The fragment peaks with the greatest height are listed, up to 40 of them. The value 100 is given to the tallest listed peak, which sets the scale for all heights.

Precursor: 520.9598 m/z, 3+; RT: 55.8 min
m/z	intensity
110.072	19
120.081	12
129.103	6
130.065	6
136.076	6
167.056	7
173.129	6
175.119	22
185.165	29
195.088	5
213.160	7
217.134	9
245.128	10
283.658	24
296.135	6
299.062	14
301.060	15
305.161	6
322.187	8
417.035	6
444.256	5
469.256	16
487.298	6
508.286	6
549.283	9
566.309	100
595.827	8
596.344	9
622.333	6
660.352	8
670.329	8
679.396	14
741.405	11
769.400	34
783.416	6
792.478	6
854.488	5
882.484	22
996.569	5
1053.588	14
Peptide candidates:
1. VITGHGGFILPFFR | firm, 99%
Formula: C77H113N19O16 | Error: -2.4 ppm | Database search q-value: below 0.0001 | Protein match: Membrane protein (Partial) putative signaling pathway G-protein coupled receptor protein (FRAAL0521, Q0RTA5) | Location: 28-41 | Residues whose order the peaks leave open: V1-I2, T3-G4
Ions assigned:
| m/z | ion |
|---|---|
| 566.309 | y4 |
| 769.400 | b8 |
| 185.165 | a2 |
| 283.658 | y4^2+ |
| 882.484 | b9 |
| 175.119 | y1 |
| 110.072 | H immonium |
| 469.256 | y3 |
| 1053.588 | y9 |
| 679.396 | y5 |
| 120.081 | F immonium |
| 741.405 | a8 |
| 245.128 | int(PF) |
| 549.283 | y4-17 |
| 217.134 | int(PF-28) |
| 595.827 | y10^2+ |
| 322.187 | y2 |
| 213.160 | b2 |
| 792.478 | y6 |
| 296.135 | int(TGH) |
| 622.333 | b7 |
| 508.286 | b5 |
| 305.161 | y2-17 |
| 195.088 | int(GH) |
| 996.569 | y8 |
| 854.488 | a9 |

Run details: The sample is from Frankia alni ACN14a. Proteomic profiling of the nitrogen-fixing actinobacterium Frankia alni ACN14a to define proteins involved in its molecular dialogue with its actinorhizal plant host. Sample conditions: strain: ACN14a. Proteolysis was carried out with trypsin. The instrument used was Q Exactive.